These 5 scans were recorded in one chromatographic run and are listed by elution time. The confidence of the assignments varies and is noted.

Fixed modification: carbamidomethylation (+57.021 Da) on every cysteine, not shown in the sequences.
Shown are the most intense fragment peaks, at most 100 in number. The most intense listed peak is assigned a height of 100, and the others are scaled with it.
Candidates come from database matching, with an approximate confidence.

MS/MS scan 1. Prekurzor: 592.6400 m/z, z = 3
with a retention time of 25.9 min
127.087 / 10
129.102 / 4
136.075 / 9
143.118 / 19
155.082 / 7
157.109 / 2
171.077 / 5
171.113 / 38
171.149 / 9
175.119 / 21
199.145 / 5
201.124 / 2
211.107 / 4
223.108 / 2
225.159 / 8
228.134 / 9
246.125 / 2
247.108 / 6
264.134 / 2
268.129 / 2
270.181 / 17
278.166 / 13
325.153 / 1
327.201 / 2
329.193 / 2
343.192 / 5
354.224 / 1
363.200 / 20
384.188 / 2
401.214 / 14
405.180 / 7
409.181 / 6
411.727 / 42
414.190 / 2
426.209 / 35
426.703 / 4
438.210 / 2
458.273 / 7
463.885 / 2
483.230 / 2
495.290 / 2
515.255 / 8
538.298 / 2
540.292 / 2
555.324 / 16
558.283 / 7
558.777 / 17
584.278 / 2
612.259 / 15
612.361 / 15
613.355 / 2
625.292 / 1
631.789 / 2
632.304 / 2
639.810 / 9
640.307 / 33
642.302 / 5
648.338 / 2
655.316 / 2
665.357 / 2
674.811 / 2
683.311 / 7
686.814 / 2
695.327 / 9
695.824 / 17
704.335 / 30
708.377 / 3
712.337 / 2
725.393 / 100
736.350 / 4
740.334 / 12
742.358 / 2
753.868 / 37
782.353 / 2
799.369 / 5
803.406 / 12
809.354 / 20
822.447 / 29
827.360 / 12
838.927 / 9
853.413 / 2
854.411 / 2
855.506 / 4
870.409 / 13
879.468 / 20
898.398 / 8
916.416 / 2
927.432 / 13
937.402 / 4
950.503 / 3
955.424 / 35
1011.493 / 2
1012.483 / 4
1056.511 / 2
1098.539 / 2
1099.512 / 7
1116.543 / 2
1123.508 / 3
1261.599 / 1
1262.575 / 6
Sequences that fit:
1. VAVVQYSGTGQ[Deamidated]QRPER (prob. 80%)
2. VAVVQYSGTGQQ[Deamidated]RPER (prob. 15%)
Positional isomers that this scan does not fully resolve.
Interpreted peaks (top candidate):
y(1) +R 175.119
y(3) +PE 401.214
y(5)++ +QR 343.192
y(9)++ 515.255
y(10) +S 1116.543
y(10)++ 558.777
y(11)++ +Y 640.307
y(12)++ +Q 704.335
y(13)++ +V 753.868
y(14)++ +V 803.406
y(15)++ +A 838.927
b(2) +VA 171.113
b(3) +V 270.181
y(1)-H2O 157.109
y(3)-NH3 384.188
y(4)-NH3 540.292
y(7)-NH3 854.411
y(9)-H2O 1011.493
y(9)-NH3 1012.483
y(10)-H2O 1098.539
y(10)-NH3 1099.512
y(11)-H2O 1261.599
y(11)-NH3 1262.575
y(11)-NH3++ 631.789
y(12)-H2O++ 695.327
y(12)-NH3++ 695.824
a(2) 143.118
internal-VVQ 327.201
Imm-Y 136.075

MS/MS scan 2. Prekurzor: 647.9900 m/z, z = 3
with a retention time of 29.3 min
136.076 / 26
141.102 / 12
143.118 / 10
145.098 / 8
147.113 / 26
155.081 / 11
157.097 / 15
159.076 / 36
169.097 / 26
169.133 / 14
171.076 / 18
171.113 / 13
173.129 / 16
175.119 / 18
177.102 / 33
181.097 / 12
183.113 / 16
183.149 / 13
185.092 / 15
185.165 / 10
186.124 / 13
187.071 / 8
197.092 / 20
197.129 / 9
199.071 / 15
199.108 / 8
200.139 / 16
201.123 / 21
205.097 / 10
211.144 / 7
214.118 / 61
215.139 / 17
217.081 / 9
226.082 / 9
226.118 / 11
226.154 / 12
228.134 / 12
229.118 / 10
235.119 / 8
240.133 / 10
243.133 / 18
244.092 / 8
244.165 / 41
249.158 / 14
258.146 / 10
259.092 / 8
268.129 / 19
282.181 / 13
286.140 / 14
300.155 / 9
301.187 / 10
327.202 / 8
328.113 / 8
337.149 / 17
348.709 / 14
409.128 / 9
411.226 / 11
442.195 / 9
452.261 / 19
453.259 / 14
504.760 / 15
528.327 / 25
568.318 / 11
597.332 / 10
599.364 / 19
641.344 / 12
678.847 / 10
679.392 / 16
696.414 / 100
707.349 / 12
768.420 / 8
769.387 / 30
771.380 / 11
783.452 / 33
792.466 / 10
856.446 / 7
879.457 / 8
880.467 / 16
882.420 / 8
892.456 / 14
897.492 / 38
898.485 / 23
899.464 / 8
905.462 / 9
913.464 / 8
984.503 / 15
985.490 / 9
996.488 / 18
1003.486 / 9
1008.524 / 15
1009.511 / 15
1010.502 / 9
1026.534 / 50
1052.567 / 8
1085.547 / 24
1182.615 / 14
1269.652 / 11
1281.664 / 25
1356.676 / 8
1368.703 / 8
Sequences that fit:
1. VNLEESSGVENSPAGARPK with an M+1 precursor (prob. 90%)
Order not shown by the fragments: V1-N2, G8-V9, G15-R17
Interpreted peaks:
y(1) +K 147.113
y(2) +P 244.165
y(5) +GAR 528.327
y(6) +A 599.364
y(7) +P 696.414
y(7)++ 348.709
y(8) +S 783.452
y(9) +N 897.492
y(10) +E 1026.534
y(12) +GV 1182.615
y(13) +S 1269.652
y(14) +S 1356.676
y(14)++ 678.847
b(2) +VN 214.118
b(3) +L 327.202
y(2)-H2O 226.154
y(7)-NH3 679.392
y(9)-NH3 880.467
y(10)-H2O 1008.524
y(10)-NH3 1009.511
y(10)-H2O++ 504.760
b(2)-NH3 197.092
a(2) 186.124
internal-PAG 226.118
internal-GVE-H2O 268.129
internal-GVE 286.140
internal-PAGAR 453.259

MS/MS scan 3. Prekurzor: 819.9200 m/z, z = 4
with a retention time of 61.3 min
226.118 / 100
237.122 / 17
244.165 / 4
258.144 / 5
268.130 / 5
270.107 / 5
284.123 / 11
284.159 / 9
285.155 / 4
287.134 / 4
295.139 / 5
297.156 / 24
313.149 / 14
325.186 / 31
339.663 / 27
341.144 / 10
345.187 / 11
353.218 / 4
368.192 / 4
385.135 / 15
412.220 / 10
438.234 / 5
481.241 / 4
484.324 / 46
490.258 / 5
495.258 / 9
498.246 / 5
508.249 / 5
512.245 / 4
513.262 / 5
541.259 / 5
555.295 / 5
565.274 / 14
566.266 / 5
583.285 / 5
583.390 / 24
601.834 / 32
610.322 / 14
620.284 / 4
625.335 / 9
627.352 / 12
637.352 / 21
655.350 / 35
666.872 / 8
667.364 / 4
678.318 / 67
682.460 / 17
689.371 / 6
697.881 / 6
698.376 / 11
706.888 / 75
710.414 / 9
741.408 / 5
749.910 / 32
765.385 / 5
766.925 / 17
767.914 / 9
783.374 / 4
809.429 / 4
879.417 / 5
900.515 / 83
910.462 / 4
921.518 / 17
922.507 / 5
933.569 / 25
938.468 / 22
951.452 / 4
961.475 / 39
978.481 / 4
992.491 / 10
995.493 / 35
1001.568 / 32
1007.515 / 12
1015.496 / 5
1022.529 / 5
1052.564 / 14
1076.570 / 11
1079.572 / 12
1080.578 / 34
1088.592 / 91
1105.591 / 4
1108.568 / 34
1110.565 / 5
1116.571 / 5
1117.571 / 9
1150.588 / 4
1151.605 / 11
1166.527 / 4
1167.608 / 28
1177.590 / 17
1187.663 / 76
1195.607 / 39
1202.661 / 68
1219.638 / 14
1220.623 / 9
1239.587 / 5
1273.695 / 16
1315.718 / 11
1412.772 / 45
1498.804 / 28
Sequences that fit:
1. RVASGPSPGEGISPQSAQAPQAPGDNHVVPVLR with an M+1 precursor (prob. 35%)
2. RVASGPSPGEGISPQSAQ[Deamidated]APQAPGDNHVVPVLR (prob. 30%)
3. RVASGPSPGEGISPQ[Deamidated]SAQAPQAPGDNHVVPVLR (prob. 25%)
Interpreted peaks (top candidate):
y(4) 484.324
y(5) +V 583.390
y(6) +V 682.460
y(8) +NH 933.569
y(10) +GD 1105.591
y(11) +P 1202.661
y(11)++ 601.834
y(12) +A 1273.695
y(12)++ 637.352
y(14) +PQ 1498.804
y(14)++ 749.910
y(31)+++ 1007.515
b(7) 655.350
b(9) +PG 809.429
b(10) +E 938.468
b(11) +G 995.493
b(11)++ 498.246
b(12) +I 1108.568
b(13) +S 1195.607
y(10)-NH3 1088.592
y(14)-NH3++ 741.408
b(8)-NH3++ 368.192
b(13)-H2O 1177.590
a(7) 627.352
a(12) 1080.578
a(13) 1167.608
internal-APG 226.118
internal-VAS 258.144
internal-PGD 270.107
internal-PGE 284.123
internal-QSA 287.134
internal-SPQ-H2O 295.139
internal-QAP 297.156
internal-SPQ 313.149
internal-PGEG 341.144
internal-PQSAQ 512.245
internal-PGEGIS 541.259
internal-PQSAQA 583.285

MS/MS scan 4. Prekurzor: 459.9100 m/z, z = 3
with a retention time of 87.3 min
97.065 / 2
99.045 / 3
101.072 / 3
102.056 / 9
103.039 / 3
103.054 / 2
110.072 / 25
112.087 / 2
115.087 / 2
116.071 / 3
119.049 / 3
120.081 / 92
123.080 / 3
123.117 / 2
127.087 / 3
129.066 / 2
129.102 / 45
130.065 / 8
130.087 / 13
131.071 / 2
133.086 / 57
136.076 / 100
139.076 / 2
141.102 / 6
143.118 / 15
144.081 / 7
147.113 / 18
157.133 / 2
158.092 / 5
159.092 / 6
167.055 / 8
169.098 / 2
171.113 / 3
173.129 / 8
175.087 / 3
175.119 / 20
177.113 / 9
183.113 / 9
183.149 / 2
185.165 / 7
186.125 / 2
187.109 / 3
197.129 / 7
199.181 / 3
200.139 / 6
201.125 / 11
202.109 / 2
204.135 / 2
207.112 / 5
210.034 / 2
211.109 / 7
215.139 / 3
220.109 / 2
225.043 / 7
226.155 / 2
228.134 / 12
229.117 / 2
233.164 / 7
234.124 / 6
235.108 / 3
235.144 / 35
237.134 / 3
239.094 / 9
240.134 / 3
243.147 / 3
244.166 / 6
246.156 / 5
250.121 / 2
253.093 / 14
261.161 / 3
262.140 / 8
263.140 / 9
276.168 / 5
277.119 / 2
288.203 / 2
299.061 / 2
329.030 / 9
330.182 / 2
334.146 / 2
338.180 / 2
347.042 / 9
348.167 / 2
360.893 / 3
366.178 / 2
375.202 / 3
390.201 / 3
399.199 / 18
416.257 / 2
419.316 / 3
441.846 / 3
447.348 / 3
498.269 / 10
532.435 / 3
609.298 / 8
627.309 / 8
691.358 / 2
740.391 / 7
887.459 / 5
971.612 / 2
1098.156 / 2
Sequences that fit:
1. YVLNFLEVHDK with an M+1 precursor (prob. 65%)
2. YVLN[Deamidated]FLEVHDK (prob. 25%)
Either deamidation, or the instrument picked a heavier isotope.
Interpreted peaks (top candidate):
y(1) +K 147.113
y(2) +D 262.140
y(3) +H 399.199
y(4) +V 498.269
y(5) +E 627.309
y(6) +L 740.391
y(7) +F 887.459
b(2) +YV 263.140
y(1)-H2O 129.102
y(1)-NH3 130.087
y(5)-H2O 609.298
a(2) 235.144
internal-LN-CO 200.139
internal-EV-CO 201.125
internal-EV-H2O 211.109
internal-LN 228.134
internal-EV 229.117
internal-FL-CO 233.164
internal-VH 237.134
internal-HD 253.093
internal-FL 261.161
internal-EVH-H2O 348.167
internal-EVH 366.178
internal-LNF 375.202
internal-FLE 390.201
Imm-E 102.056
Imm-H 110.072
Imm-F 120.081
Imm-Y 136.076

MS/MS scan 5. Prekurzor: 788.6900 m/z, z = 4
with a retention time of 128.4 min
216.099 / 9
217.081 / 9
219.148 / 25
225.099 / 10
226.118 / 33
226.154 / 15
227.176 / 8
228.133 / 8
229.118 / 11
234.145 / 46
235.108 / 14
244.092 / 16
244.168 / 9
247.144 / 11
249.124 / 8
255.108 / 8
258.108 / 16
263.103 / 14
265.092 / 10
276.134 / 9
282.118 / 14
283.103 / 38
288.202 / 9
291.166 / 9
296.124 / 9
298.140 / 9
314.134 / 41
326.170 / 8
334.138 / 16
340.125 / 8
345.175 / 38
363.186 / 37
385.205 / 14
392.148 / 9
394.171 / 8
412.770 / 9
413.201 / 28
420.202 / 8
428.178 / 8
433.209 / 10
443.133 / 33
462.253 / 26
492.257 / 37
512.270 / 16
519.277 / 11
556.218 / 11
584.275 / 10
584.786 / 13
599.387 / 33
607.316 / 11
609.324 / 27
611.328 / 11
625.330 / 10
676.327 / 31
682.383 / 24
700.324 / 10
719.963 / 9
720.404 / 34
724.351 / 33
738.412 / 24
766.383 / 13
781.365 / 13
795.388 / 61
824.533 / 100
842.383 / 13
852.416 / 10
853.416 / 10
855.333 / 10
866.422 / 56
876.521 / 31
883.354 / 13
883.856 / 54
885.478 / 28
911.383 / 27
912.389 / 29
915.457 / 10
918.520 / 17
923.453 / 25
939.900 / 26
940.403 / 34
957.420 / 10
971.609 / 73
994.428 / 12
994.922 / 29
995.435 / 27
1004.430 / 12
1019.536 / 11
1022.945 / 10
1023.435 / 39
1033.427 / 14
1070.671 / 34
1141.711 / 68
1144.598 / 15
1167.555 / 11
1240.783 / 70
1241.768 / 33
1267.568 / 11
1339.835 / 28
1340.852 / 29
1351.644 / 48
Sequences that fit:
1. EGNKPVLFQGNTNPTDVVVAVFPKPLITR with an M+1 precursor (prob. 80%)
Interpreted peaks:
y(5) 599.387
y(7) +PK 824.533
y(7)++ 412.770
y(8) +F 971.609
y(9) +V 1070.671
y(10) +A 1141.711
y(11) +V 1240.783
y(12) +V 1339.835
y(13)++ +V 719.963
y(16)++ +PTD 876.521
b(6) 625.330
b(7) +L 738.412
b(8) +F 885.478
b(3)-H2O 283.103
b(6)-H2O 607.316
b(7)-H2O 720.404
internal-PTD-H2O 296.124
internal-PTD 314.134
internal-PTDV 413.201
internal-NPTD 428.178
internal-PTDVV 512.270

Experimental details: Sample from Homo sapiens. Conditions of this sample: material: lymph node metastasis tissue; clinical group: metastatic melanoma; extract: tryptic peptides, SCX fractionated; method: nano-LC C18, Q Exactive top10 DDA; fraction: SCX fraction 100 mM KCl. Proteins were subjected to digestion with trypsin. Peptides were fragmented with HCD.